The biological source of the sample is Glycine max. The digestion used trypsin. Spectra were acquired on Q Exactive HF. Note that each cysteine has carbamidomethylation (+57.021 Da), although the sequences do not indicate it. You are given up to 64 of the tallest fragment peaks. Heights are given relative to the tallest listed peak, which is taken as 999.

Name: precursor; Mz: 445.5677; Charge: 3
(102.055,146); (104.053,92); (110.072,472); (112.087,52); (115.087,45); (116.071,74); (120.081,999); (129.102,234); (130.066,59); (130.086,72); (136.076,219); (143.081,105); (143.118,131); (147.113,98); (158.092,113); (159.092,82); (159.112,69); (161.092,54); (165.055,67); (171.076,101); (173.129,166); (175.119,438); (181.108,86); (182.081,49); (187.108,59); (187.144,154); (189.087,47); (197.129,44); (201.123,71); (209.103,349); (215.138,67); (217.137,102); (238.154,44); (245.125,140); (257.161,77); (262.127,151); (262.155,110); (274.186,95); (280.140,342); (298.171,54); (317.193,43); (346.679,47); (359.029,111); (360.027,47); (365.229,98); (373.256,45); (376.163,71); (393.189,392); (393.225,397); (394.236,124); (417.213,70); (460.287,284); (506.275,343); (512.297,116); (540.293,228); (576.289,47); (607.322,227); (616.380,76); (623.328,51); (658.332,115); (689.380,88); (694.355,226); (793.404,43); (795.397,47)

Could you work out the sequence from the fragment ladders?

In neutral form, the 3+ precursor at m/z 445.5677 has a mass of 1333.681 Da.

The y-ion series, read from the C-terminus, with a start of 19.018 (water plus a proton):
y1 175.119: +156.101 = R
y3 393.189: +218.070 = tentatively A + M(+15.99), or M + S, order unknown
y4 506.275: +113.086 = L/I
y5 607.322: +101.047 = T
y6 694.355: +87.033 = S
y7 795.397: +101.042 = T
End of the y ladder to MH+: 539.29 = unidentified residues

b series | from N-terminus | start H+ (1.007):
b2 209.103: +208.096 = tentatively A + H, order unknown
b3 280.140: +71.037 = A
b4 393.225: +113.085 = L/I
b5 540.293: +147.068 = F

Reading, N- to C-terminus: (208.096 Da)ALFTSTL(218.070 Da)R (unresolved stretches are given as masses). Leu and Ile weigh the same, so both are written L.

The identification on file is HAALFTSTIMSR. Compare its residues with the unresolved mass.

208.096: HA, 208.096 by calculation
218.070: MS, 218.073 by calculation
Calculated mass 1333.681 Da; observed 1333.681 Da.

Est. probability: 99%
Fragment matches: imm. M (104.053) | imm. H (110.072) | imm. R-NH3 (112.087) | internal AA-CO (115.087) | imm. F (120.081) | internal AA (143.081) | y(1)-NH3+ (158.092) | internal TS-CO (161.092) | internal TS-H2O (171.076) | y(1)+ (175.119) | a(2)+ (181.108) | internal TI-CO (187.144) | internal TS (189.087) | internal TI-H2O (197.129) | b(2)+ (209.103) | internal TI (215.138) | y(2)-NH3+ (245.125) | b(3)-H2O+ (262.127) | b(3)+ (280.140) | a(4)+ (365.229) | y(3)-NH3+ (376.163) | y(3)+ (393.189) | b(4)+ (393.225) | y(4)+ (506.275) | a(5)+ (512.297) | b(5)+ (540.293) | y(5)+ (607.322) | b(6)-H2O+ (623.328) | y(6)+ (694.355) | y(7)+ (795.397)